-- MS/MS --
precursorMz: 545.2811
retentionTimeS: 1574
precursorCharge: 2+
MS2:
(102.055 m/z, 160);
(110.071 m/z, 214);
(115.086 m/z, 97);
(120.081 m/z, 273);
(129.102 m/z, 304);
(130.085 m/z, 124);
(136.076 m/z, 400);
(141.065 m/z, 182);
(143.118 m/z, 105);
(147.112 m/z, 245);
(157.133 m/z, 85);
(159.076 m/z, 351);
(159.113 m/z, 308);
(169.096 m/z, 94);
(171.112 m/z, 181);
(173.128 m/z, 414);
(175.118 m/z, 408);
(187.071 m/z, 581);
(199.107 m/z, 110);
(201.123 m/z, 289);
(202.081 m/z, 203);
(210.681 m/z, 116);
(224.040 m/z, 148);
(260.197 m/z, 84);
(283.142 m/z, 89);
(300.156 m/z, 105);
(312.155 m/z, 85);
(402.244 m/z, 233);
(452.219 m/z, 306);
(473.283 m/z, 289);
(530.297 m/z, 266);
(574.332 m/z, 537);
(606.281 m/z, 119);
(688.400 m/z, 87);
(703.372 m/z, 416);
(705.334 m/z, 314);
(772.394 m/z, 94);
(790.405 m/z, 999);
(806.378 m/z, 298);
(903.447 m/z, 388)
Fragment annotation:
102.06 E immonium
159.08 a2
175.12 y1
187.07 b2
300.16 b3
402.24 y4
473.28 y5
574.33 y6
703.37 y7
772.39 y8-H2O
790.41 y8
Sequence: GELSETAGGLR
Confidence: almost certain
Modifications: none | Calculated monoisotopic mass: 1088.5462 Da | Error: +1.3 ppm | Explained intensity: 41% | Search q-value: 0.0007

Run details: Cleavage enzyme: trypsin. Acquisition was done on Q Exactive HF.